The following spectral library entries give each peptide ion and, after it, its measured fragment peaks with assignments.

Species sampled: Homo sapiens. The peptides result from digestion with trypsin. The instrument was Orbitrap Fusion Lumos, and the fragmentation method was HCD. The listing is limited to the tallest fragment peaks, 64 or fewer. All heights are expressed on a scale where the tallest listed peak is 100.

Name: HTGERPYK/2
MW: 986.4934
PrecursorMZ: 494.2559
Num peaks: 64
110.072 100 imm. H
111.056 19
129.066 4
129.103 40 y_1-H2O
130.087 10 y_1-NH3
136.077 20 imm. Y
147.114 12 y_1
147.842 7
158.094 5
158.964 4
159.078 5 int TG
166.062 5
166.099 9
175.120 31
195.089 8
197.129 7
209.093 6
211.120 7 a_2
220.936 5
221.105 5 b_2-H2O
225.098 19
225.126 10
233.129 9 int PY-CO
239.115 24 b_2
240.135 5
244.168 5
247.080 5
250.085 5
261.125 7 int PY
288.925 7
290.979 7
303.148 4
350.149 4
375.204 4 y_6^2
407.230 11 y_3
418.214 8
435.236 9
437.734 5
452.569 4
464.225 4
468.226 4
476.741 7
479.247 6
485.251 34 p-H2O^2
488.250 10
534.765 6
535.329 6
543.281 6
543.767 14
563.338 8 y_4
566.320 4
616.217 4
667.309 6
692.384 4 y_5
737.393 8
749.400 27 y_6
850.448 31 y_7
860.428 14
861.442 7
876.412 6
906.403 12
950.441 4
964.465 5
965.514 22
Chance of being right: 0.99

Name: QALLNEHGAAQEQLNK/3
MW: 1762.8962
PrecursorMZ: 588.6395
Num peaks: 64
110.072 35 imm. H
129.067 14
129.103 23 y_1-H2O
130.086 7 y_1-NH3
136.077 15
147.077 36
147.114 14 y_1
155.082 9
157.061 6
172.108 5 a_2
175.072 17
175.119 6
182.093 5 b_2-H2O
200.104 6 b_2
209.103 5
225.099 5
226.120 5
226.156 4
244.094 5
244.167 28
261.157 12 y_2
294.121 4
323.211 11
341.220 100 int LLN
394.711 5 b_7-H2O^2
395.657 6
423.221 7 b_8-H2O^2
460.269 6
478.282 5
482.693 5
510.194 8
525.238 5
540.265 5
543.276 7
548.282 7 y_10^2
558.288 6 b_11-H2O^2
558.764 11
564.260 5
566.767 10
579.774 8
580.262 10
582.639 11 p-H2O^3
595.305 5
622.814 5 b_12-H2O^2
623.313 5 b_12-H2O^2 M+1
631.341 6 y_5
638.324 4
642.313 6
651.352 7 b_6-H2O
669.829 8 y_12^2
686.839 5 b_13-H2O^2
726.371 10 y_13^2
746.365 12
772.391 15
773.383 5
795.360 6
796.339 5
830.440 5 y_7
901.467 5 y_8
958.509 12 y_9
982.533 10
992.389 4
1151.505 6
1152.513 6
Chance of being right: 0.99

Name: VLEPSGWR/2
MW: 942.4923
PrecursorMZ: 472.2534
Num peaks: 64
110.071 9
112.087 3 imm. R-NH3
120.081 6
129.103 13
130.086 5
131.081 4
136.076 5
141.066 3
143.118 4
147.112 12
158.093 7 y_1-NH3
159.092 4 imm. W
169.134 3
175.120 38 y_1
185.166 77 a_2
187.145 4
195.077 5
197.128 5
203.102 4
209.092 5
212.103 6
213.088 13
213.161 38 b_2
215.139 7 int LE-CO
227.102 5
227.176 6
231.097 6
233.131 3
243.135 4 int LE
243.640 3
246.156 7
246.183 6
260.200 4
271.175 3
301.153 17
331.209 4
344.173 4 y_2-NH3
363.013 5
375.201 4
384.997 3
385.257 7
401.199 5 y_3-NH3
406.760 4
418.223 8 y_3
425.223 7
429.240 15
504.245 9
505.255 18 y_4
541.308 5
584.287 5
585.285 8 y_5-NH3
601.297 51
602.307 100 y_5
633.356 4
686.357 3
709.703 4
713.337 11 y_6-H2O
714.354 7
715.426 5
730.406 5
731.350 36 y_6
747.449 6
844.440 13 y_7
920.482 3
Chance of being right: 0.99